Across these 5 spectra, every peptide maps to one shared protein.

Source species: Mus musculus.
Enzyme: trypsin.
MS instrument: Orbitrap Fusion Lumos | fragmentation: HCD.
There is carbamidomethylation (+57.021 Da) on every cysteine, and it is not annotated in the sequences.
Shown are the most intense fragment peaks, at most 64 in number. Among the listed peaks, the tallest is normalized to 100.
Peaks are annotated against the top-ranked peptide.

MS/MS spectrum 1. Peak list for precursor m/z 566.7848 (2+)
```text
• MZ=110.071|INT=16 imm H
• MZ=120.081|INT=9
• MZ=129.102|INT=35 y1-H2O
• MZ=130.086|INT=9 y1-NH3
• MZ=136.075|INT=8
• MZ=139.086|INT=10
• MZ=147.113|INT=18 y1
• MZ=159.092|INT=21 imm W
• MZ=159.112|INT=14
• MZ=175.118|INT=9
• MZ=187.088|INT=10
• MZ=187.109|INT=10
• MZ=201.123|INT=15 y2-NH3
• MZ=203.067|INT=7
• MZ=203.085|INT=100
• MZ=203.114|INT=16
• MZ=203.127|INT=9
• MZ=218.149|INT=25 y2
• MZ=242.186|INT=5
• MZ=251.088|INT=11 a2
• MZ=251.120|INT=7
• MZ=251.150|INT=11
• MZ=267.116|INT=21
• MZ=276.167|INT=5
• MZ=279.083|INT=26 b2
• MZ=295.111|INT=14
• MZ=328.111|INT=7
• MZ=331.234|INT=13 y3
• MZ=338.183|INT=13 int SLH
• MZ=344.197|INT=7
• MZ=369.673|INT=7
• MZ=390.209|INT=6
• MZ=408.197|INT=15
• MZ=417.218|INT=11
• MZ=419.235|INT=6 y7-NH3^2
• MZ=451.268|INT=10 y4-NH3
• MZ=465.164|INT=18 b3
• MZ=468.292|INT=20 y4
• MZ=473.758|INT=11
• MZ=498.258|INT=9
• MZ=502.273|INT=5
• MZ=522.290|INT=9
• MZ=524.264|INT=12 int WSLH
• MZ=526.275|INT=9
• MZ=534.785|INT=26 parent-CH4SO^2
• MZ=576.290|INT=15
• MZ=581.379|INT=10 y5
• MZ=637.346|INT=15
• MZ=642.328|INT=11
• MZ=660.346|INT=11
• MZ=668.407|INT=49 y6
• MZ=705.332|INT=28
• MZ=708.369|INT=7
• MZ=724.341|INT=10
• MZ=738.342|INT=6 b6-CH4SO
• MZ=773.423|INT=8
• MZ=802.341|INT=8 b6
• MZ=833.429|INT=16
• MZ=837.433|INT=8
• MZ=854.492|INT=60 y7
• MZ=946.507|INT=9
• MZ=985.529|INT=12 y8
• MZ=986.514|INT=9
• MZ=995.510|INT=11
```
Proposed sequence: M[Oxidation]MWSLHIAK (good) or MM[Oxidation]WSLHIAK (speculative)
The peaks do not settle the modification site.

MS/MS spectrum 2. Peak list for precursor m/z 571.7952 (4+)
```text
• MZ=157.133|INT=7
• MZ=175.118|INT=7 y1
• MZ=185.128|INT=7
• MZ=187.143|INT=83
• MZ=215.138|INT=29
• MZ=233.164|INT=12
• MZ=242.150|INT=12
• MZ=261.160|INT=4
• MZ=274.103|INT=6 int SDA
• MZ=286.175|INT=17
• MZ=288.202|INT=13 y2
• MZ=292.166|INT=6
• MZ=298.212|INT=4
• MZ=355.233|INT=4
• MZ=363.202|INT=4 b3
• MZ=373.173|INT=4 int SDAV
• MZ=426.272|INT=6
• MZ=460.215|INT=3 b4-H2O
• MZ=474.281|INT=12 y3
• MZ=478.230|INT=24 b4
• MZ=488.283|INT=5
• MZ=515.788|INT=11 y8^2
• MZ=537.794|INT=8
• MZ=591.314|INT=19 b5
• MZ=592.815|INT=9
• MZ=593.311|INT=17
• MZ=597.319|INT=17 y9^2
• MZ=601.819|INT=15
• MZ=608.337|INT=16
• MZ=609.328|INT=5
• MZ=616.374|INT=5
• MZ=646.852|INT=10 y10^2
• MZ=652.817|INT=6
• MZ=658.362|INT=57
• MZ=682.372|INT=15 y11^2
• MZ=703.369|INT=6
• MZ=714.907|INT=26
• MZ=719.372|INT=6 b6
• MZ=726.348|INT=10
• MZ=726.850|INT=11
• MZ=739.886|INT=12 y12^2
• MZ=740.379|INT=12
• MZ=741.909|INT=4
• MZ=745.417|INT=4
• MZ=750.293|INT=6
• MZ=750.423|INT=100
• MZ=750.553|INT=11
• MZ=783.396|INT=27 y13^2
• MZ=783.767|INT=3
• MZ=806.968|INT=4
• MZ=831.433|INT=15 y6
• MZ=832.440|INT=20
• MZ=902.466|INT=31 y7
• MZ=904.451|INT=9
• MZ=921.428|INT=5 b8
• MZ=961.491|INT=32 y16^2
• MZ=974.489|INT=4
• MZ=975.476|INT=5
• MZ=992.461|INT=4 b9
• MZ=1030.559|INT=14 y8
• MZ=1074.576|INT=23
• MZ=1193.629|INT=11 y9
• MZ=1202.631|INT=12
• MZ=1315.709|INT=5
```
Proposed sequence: KAYDLQSDAVYKADLEWLR (firm)
Probably mixed in: TLAILQIESEKAELR (3+, m/z 572.00): 215.138 (b2); 286.175 (b3); 488.283 (y4); 616.374 (y5); 745.417 (y6); 1074.576 (y9); 1202.631 (y10)

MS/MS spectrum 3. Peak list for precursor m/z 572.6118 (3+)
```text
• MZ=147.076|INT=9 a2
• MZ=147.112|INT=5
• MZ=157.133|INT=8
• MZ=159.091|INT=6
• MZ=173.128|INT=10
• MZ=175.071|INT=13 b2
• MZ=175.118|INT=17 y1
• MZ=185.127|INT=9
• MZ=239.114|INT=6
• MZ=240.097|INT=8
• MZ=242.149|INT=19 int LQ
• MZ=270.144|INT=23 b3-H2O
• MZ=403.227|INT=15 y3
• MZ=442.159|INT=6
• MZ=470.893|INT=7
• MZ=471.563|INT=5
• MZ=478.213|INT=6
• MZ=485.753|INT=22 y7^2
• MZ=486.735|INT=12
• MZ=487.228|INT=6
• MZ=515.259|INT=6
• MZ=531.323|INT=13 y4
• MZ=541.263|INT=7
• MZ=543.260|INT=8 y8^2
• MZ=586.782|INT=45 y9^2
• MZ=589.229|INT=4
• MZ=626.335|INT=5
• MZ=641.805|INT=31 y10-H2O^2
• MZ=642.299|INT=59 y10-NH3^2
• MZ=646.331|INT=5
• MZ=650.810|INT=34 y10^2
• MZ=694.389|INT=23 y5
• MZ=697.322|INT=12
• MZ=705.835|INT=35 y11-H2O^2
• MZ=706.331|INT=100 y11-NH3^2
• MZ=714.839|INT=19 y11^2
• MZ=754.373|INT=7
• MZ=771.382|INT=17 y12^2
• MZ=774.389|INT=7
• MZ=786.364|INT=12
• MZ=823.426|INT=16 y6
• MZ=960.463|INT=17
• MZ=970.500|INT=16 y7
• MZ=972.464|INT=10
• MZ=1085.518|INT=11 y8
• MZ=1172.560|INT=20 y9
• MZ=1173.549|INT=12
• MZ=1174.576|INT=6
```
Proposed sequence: SSLQQSDFEYKLDR (firm)

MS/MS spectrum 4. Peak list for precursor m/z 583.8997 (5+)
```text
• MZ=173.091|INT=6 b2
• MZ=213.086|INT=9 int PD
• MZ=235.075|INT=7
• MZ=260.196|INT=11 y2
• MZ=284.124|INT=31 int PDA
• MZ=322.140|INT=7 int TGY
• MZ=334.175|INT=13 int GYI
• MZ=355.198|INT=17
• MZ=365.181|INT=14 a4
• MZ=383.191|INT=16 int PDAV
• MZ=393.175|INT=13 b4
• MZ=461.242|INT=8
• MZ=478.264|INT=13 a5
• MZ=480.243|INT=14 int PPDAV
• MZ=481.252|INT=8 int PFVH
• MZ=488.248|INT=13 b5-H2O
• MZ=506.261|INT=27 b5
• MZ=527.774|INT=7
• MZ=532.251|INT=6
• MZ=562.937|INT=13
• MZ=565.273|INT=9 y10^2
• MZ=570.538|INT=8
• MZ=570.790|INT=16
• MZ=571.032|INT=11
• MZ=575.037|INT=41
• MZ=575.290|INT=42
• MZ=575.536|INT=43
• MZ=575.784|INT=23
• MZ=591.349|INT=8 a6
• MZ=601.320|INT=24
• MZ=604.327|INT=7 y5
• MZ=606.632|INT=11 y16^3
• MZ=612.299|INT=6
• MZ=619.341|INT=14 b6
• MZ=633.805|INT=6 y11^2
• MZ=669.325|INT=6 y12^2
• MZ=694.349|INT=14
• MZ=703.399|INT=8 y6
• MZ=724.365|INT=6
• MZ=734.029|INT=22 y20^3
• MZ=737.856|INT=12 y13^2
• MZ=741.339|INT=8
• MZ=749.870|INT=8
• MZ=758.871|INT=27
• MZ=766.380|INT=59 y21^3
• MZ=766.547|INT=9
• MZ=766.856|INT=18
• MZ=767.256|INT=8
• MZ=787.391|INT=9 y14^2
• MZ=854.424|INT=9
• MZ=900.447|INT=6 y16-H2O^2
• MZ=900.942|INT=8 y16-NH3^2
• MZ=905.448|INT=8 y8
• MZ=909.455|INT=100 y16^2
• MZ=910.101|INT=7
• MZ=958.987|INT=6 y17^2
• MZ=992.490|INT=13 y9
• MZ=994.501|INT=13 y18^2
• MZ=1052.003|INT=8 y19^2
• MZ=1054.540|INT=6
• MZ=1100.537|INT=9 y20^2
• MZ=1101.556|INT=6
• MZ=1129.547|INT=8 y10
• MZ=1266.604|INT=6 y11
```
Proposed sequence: ATGYILPPDAVPFVHAHHSSDVQSELK (firm)
Probably mixed in: SM[Oxidation]EWFTVIEHYHR (3+, m/z 584.27): 235.075 (b2); 612.299 (y4); 741.339 (y5); 854.424 (y6); 1054.540 (y8)

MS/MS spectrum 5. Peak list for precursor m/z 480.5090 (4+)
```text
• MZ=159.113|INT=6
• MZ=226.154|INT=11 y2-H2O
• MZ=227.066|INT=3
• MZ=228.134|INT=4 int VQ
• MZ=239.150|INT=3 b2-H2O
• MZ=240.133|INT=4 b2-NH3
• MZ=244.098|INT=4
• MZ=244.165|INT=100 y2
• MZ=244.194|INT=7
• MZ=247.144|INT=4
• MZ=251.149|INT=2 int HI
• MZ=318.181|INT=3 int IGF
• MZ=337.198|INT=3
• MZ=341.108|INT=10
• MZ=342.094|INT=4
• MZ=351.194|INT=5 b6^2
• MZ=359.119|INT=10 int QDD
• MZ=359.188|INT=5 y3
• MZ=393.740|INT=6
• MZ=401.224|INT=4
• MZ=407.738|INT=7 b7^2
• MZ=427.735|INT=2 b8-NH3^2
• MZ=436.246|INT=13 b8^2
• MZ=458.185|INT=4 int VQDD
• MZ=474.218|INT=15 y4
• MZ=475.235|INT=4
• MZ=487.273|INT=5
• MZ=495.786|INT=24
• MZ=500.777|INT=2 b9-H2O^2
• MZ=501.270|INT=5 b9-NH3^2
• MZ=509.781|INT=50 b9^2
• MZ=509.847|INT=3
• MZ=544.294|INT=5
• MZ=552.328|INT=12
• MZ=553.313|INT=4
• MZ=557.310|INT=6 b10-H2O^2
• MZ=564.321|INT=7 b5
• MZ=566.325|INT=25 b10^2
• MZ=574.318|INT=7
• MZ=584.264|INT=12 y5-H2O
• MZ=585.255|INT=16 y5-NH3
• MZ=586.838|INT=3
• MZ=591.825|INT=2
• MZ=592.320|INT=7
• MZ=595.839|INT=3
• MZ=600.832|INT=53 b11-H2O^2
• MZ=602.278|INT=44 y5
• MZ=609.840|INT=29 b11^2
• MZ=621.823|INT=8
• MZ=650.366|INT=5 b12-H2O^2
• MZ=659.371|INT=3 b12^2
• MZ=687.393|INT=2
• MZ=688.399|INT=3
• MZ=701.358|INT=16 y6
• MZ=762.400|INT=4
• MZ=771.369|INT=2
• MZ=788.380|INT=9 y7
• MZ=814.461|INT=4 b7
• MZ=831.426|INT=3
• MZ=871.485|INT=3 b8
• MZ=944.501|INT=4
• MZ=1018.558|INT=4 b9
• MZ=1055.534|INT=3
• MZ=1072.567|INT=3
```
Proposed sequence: KQLGHHIGFLSVQDDPK (firm)

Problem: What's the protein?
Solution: Nebulin (Neb, A0A571BF58).